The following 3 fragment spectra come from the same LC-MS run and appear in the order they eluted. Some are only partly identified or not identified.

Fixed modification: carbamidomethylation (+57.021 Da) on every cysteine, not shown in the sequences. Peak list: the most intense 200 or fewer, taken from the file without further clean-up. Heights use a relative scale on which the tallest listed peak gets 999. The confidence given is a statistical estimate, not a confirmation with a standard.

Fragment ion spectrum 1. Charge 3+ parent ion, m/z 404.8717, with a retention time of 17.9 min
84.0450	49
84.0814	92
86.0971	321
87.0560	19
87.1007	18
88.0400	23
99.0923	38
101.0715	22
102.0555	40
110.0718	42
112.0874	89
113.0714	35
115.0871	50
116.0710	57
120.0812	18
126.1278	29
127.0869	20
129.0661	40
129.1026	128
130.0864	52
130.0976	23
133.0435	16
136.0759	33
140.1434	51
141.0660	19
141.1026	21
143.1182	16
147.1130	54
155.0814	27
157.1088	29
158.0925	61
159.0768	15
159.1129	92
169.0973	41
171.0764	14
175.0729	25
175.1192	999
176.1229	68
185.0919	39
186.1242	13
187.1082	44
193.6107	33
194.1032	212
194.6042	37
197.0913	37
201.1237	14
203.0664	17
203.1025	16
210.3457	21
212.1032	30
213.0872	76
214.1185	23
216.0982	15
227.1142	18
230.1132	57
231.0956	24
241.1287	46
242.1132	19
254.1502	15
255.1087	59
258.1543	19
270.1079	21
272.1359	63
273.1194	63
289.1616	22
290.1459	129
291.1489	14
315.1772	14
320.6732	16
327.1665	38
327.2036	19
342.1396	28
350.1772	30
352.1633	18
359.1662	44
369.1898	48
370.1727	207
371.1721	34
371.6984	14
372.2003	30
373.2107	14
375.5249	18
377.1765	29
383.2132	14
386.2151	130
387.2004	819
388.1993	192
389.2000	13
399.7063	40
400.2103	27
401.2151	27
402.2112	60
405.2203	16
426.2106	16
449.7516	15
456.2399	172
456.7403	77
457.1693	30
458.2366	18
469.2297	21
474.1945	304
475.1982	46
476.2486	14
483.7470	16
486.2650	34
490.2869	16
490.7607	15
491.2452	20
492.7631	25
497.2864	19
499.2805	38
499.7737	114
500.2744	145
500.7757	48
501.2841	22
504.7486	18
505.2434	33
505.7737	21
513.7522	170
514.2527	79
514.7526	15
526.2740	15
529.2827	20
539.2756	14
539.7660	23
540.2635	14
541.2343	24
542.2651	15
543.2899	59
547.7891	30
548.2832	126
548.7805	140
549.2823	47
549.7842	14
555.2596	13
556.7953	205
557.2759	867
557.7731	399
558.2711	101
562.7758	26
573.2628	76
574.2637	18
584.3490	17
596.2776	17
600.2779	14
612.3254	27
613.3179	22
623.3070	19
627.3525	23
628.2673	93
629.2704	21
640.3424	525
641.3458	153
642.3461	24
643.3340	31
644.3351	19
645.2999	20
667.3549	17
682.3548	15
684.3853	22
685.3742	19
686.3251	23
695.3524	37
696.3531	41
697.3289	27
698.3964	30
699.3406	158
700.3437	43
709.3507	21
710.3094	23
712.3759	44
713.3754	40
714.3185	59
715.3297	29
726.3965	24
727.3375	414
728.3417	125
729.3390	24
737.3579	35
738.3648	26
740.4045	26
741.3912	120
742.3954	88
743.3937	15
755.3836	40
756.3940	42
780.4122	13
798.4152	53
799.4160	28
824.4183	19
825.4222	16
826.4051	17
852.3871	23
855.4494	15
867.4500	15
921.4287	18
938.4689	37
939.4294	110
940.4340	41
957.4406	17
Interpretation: VSN(+0.98)RDPGVPDR (secure, 99%)
Intensity explained: 48% | Bond coverage: 9 of 10 | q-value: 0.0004 | Residues whose order the peaks leave open: V1-S2
Peak identities: {"175.1192": "y1", "290.1459": "y2", "387.2004": "y3", "194.1032": "y3^2", "486.2650": "y4", "543.2899": "y5", "640.3424": "y6", "320.6732": "y6^2", "456.2399": "y8^2", "513.7522": "y9^2", "187.1082": "b2", "458.2366": "b4", "573.2628": "b5", "727.3375": "b7", "826.4051": "b8", "157.1088": "y1-H2O", "158.0925": "y1-NH3", "272.1359": "y2-H2O", "273.1194": "y2-NH3", "369.1898": "y3-H2O", "370.1727": "y3-NH3", "737.3579": "y7-H2O", "504.7486": "y9-H2O^2", "505.2434": "y9-NH3^2", "169.0973": "b2-H2O", "710.3094": "b7-NH3", "159.1129": "a2", "699.3406": "a7", "798.4152": "a8", "127.0869": "internal PG-CO", "155.0814": "internal PG", "175.0729": "internal SN(+0.98)-CO", "185.0919": "internal DP-CO", "203.0664": "internal SN(+0.98)", "213.0872": "internal DP", "254.1502": "internal PGV", "270.1079": "internal DPG", "359.1662": "internal SN(+0.98)R", "426.2106": "internal RDPG", "474.1945": "internal SN(+0.98)RD", "88.0400": "D immonium", "112.0874": "R-NH3 immonium", "176.1229": "y1 13C", "194.6042": "y3^2 13C", "291.1489": "y2 13C", "371.1721": "y3-NH3 13C", "456.7403": "y8^2 13C", "475.1982": "internal SN(+0.98)RD 13C", "514.2527": "y9^2 13C", "514.7526": "y9^2 13C2", "574.2637": "b5 13C", "641.3458": "y6 13C", "642.3461": "y6 13C2", "700.3437": "a7 13C", "728.3417": "b7 13C", "729.3390": "b7 13C2", "738.3648": "y7-H2O 13C", "799.4160": "a8 13C"}

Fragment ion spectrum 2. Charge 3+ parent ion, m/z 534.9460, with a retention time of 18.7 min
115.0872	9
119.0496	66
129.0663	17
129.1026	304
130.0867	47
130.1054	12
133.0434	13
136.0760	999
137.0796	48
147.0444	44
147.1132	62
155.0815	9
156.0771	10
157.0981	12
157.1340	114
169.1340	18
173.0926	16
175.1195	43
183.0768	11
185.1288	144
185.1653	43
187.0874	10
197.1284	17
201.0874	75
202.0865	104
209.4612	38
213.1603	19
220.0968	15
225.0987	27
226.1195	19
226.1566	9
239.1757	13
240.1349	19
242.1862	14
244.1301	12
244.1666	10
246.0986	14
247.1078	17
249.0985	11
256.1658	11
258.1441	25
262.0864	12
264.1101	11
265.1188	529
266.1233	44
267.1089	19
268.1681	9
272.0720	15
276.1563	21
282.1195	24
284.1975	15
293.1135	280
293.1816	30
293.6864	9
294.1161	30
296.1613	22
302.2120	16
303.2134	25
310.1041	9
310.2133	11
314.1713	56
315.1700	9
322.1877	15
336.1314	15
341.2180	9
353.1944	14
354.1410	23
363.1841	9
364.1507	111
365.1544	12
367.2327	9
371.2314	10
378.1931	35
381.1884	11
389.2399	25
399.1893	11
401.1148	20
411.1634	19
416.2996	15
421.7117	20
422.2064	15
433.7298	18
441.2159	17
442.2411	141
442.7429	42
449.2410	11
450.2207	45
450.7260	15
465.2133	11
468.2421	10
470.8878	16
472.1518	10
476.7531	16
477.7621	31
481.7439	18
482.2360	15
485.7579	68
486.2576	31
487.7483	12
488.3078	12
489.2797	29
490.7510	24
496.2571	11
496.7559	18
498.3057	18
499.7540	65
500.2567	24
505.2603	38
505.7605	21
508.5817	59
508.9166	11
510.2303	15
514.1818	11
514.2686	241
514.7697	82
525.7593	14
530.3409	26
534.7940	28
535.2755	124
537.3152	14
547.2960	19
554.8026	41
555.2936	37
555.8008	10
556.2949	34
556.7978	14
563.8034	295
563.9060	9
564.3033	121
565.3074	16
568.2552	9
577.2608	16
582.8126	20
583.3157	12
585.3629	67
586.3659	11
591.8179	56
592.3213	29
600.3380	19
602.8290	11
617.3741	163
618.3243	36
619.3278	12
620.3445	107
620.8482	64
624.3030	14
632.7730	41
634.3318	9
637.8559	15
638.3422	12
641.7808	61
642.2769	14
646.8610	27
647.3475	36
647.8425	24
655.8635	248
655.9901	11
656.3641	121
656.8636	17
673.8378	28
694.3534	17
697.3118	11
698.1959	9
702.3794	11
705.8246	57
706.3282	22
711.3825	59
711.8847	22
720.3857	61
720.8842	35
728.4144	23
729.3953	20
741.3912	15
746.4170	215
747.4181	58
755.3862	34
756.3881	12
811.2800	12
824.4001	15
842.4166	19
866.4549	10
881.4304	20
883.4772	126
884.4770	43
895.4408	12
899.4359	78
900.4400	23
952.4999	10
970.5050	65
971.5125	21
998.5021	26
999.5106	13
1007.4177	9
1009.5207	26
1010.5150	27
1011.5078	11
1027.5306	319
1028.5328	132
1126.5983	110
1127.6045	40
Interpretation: unknown

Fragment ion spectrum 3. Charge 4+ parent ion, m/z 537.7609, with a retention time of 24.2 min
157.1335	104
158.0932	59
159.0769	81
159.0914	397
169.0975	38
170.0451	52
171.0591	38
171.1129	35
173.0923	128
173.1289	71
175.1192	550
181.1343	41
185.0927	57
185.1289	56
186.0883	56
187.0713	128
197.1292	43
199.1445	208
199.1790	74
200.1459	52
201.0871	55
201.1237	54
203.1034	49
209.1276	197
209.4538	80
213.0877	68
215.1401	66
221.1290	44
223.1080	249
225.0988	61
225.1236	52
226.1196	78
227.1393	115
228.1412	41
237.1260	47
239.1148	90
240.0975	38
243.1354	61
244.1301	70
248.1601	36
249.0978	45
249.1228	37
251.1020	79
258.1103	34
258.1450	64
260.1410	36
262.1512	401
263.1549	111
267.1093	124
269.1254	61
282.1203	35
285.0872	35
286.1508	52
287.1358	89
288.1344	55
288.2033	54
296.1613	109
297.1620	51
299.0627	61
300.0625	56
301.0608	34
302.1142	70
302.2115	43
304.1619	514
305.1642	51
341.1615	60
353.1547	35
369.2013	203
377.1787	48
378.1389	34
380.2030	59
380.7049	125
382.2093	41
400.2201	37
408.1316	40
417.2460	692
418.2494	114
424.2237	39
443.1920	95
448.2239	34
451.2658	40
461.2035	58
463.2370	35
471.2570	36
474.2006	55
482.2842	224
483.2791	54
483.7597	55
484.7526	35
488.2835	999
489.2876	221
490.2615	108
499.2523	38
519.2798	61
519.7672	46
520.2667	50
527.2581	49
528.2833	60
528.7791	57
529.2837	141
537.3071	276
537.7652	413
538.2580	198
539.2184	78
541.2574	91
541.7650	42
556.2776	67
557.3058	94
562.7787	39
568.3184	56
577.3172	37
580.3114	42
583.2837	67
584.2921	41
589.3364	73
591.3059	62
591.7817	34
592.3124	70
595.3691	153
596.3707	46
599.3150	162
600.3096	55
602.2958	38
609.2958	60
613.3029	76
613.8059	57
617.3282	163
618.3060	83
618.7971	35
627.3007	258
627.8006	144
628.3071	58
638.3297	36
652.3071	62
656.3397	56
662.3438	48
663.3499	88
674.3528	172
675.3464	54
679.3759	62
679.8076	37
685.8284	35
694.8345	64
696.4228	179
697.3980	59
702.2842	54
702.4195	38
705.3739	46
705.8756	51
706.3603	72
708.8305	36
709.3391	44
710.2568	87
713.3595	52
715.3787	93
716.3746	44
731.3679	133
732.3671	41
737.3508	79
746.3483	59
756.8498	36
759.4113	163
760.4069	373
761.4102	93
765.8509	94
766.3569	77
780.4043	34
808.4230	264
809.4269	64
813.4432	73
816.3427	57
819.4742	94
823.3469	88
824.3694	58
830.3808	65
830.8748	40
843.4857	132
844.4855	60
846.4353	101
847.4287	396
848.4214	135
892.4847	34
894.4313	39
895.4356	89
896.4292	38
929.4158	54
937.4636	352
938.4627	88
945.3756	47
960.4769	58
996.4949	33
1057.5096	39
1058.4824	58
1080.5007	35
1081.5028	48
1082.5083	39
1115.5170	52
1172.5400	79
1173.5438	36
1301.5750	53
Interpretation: ATWDKIGSHAGEYGGEALER via the M+1 peak (secure, 99%)
Intensity explained: 35% | Bond coverage: 15 of 19 | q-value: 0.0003 | Residues whose order the peaks leave open: A1-T2, W3-D4, G7-H9
Peak identities: {"175.1192": "y1", "304.1619": "y2", "417.2460": "y3", "209.1276": "y3^2", "488.2835": "y4", "617.3282": "y5", "674.3528": "y6", "731.3679": "y7", "894.4313": "y8", "1080.5007": "y10", "173.0923": "b2", "474.2006": "b4", "602.2958": "b5", "715.3787": "b6", "996.4949": "b9", "562.7787": "b11^2", "627.3007": "b12^2", "708.8305": "b13^2", "737.3508": "b14^2", "765.8509": "b15^2", "830.3808": "b16^2", "158.0932": "y1-NH3", "286.1508": "y2-H2O", "287.1358": "y2-NH3", "400.2201": "y3-NH3", "471.2570": "y4-NH3", "599.3150": "y5-H2O", "656.3397": "y6-H2O", "713.3595": "y7-H2O", "679.8076": "y13-NH3^2", "341.1615": "b3-H2O", "756.8498": "b15-H2O^2", "240.0975": "internal AGE-H2O", "258.1103": "internal AGE", "258.1450": "internal IGS", "282.1203": "internal GSH", "353.1547": "internal GSHA", "159.0914": "W immonium", "305.1642": "y2 13C", "418.2494": "y3 13C", "489.2876": "y4 13C", "627.8006": "b12^2 13C", "628.3071": "b12^2 13C2", "732.3671": "y7 13C", "766.3569": "b15^2 13C", "895.4356": "y8 13C", "1081.5028": "y10 13C", "1082.5083": "y10 13C2"}

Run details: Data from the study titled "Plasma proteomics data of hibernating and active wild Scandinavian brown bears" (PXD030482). Biological source: Ursus arctos arctos. The enzyme used for digestion was trypsin. Instrument: Q Exactive HF, HCD.